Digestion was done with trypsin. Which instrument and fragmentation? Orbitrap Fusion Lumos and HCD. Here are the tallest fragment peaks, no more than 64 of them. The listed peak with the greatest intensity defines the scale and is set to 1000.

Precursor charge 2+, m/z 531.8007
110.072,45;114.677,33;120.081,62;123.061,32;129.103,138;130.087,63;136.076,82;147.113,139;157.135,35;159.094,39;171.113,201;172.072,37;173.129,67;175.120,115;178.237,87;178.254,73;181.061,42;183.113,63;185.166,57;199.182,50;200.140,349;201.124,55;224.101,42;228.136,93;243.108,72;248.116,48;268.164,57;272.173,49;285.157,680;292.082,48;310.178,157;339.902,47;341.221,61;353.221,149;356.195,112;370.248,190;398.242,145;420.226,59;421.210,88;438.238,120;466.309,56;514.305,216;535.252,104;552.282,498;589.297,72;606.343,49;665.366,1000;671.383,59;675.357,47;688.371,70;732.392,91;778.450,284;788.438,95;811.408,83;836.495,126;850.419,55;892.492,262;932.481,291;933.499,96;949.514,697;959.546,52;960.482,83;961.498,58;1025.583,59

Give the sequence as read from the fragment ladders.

From precursor m/z 531.8007 and charge 2+, the neutral mass comes to 1061.587 Da.

Here is the y series, read from the C-terminus and starting from water plus a proton (19.018):
y1 147.113: +128.095 = K
y2 310.178: +163.065 = Y
y3 438.238: +128.060 = Q
y4 552.282: +114.044 = N
y5 665.366: +113.084 = L/I
y6 778.450: +113.084 = L/I
y7 892.492: +114.042 = N
y8 949.514: +57.022 = G
Interval from the last y ion to the full peptide (MH+): 113.08 = L/I

b series, read from the N-terminus, starting from a proton (1.007):
b2 171.113: +170.106 = a mass that would fit A + V, or G + L/I
b3 285.157: +114.044 = N
b4 398.242: +113.085 = L/I

The peptide in the match is LGNILNQYK, at 1061.587 Da by calculation. The steps do not tell L from I, so the letters chosen there are not shown by the ladders.

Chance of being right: 99%
Fragment ions: 147.113: y1; 310.178: y2; 438.238: y3; 552.282: y4; 665.366: y5; 778.450: y6; 892.492: y7; 949.514: y8; 171.113: b2; 285.157: b3; 398.242: b4; 129.103: y1-H2O; 130.087: y1-NH3; 420.226: y3-H2O; 421.210: y3-NH3; 535.252: y4-NH3; 932.481: y8-NH3; 370.248: a4; 172.072: int GN; 200.140: int NI-CO; 228.136: int NI; 243.108: int NQ; 341.221: int NIL; 356.195: int LNQ; 136.076: immonium Y